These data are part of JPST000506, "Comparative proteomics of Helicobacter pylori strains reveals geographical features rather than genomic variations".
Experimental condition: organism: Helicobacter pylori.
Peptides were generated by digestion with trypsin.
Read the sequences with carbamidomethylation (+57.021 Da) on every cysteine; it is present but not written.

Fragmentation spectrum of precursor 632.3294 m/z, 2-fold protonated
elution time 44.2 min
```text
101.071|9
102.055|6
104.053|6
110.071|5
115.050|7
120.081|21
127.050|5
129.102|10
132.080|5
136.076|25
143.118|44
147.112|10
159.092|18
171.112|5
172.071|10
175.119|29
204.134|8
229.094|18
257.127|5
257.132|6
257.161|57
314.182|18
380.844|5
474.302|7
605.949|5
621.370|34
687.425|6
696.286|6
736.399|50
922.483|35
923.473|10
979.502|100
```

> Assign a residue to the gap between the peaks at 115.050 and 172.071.
Difference 57.021, in line with glycine (G) (residue mass 57.021).

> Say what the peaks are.
175.12,y1 +R
474.30,y4 +SLV
621.37,y5 +F
736.40,y6 +D
922.48,y7 +W
979.50,y8 +G
115.05,b2 +GG
172.07,b3 +G
257.16,y2-NH3
143.12,int. GI-CO
171.11,int. GI
120.08,immonium F
159.09,immonium W
923.47,y7 isotope

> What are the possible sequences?
GGGIGWDFSLVR
Match confidence: confident

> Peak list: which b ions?
b2 and b3.